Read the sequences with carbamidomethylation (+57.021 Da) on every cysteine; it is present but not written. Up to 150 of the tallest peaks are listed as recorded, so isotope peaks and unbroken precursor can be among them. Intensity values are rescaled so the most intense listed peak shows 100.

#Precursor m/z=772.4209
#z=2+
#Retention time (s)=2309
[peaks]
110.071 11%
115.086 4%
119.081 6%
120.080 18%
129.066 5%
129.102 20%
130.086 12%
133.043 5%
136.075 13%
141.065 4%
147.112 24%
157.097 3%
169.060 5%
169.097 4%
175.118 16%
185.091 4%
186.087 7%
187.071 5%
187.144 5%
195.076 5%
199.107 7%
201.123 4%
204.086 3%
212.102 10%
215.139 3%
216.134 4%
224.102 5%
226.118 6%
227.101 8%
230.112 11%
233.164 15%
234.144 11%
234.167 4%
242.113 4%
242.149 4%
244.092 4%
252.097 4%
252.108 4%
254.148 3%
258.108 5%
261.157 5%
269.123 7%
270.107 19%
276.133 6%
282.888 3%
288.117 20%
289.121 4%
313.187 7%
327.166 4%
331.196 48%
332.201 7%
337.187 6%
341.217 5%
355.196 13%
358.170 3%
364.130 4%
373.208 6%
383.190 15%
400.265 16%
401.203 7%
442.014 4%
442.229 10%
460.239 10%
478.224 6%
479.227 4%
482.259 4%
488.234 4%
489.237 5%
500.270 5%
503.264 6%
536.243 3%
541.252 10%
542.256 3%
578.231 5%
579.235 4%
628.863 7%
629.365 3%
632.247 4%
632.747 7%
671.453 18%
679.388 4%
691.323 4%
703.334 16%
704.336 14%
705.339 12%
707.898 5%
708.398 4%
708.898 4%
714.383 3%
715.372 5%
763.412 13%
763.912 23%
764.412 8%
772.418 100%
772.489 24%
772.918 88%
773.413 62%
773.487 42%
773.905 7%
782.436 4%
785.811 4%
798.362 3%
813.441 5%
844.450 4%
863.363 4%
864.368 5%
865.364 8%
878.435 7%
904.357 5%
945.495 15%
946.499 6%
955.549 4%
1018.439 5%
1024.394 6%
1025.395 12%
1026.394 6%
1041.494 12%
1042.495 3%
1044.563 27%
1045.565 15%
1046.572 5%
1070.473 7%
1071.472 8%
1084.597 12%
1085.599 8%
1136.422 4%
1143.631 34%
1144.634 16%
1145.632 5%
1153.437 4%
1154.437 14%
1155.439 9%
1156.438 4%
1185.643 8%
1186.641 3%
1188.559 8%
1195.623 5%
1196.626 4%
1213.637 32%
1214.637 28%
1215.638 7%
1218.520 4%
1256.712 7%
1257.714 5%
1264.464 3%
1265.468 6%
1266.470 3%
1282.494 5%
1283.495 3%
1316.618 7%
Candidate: EGTIVVTRVEEPSK [firm, 99%]
Molecular formula: C66H114N18O24
Precursor error: +1.2 ppm
Backbone bonds with an ion: 12 of 13
Protein match: mannose-1-phosphate guanylyltransferase (GMPPB, A0A671XWE4)
Position in protein: 135-148
Organism: Sparus aurata
Measured neutral mass: 1542.827 Da
Annotated peaks: 147.112 -> y1, 234.144 -> y2, 331.196 -> y3, 460.239 -> y4, 844.450 -> y7, 945.495 -> y8, 1044.563 -> y9, 1143.631 -> y10, 1256.712 -> y11, 628.863 -> y11^2, 679.388 -> y12^2, 707.898 -> y13^2, 187.071 -> b2, 288.117 -> b3, 401.203 -> b4, 500.270 -> b5, 955.549 -> b9, 1084.597 -> b10, 1213.637 -> b11, 129.102 -> y1-H2O, 130.086 -> y1-NH3, 216.134 -> y2-H2O, 313.187 -> y3-H2O, 442.229 -> y4-H2O, 169.060 -> b2-H2O, 270.107 -> b3-H2O, 383.190 -> b4-H2O, 482.259 -> b5-H2O, 1195.623 -> b11-H2O, 373.208 -> a4, 1185.643 -> a11, 763.412 -> precursor-H2O^2, 772.418 -> precursor^2, 157.097 -> int(PS-CO), 185.091 -> int(PS), 187.144 -> int(TI-CO), 199.107 -> int(EP-CO), 201.123 -> int(VT), 215.139 -> int(TI), 227.101 -> int(EP), 289.121 -> b3+i, 332.201 -> y3+i, 629.365 -> y11^2+i, 708.398 -> y13^2+i, 708.898 -> y13^2+2i, 763.912 -> precursor-H2O^2+i, 764.412 -> precursor-H2O^2+2i, 772.918 -> precursor^2+i, 773.413 -> precursor^2+2i, 946.499 -> y8+i, 1045.565 -> y9+i, 1046.572 -> y9+2i, 1085.599 -> b10+i, 1144.634 -> y10+i, 1145.632 -> y10+2i, 1186.641 -> a11+i, 1196.626 -> b11-H2O+i, 1214.637 -> b11+i, 1215.638 -> b11+2i, 1257.714 -> y11+i

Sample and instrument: Species sampled: Sparus aurata. Sample details: material: skin mucus; treatment: hypoxia. The sample was digested using trypsin. Mass spectrometer used: Q Exactive.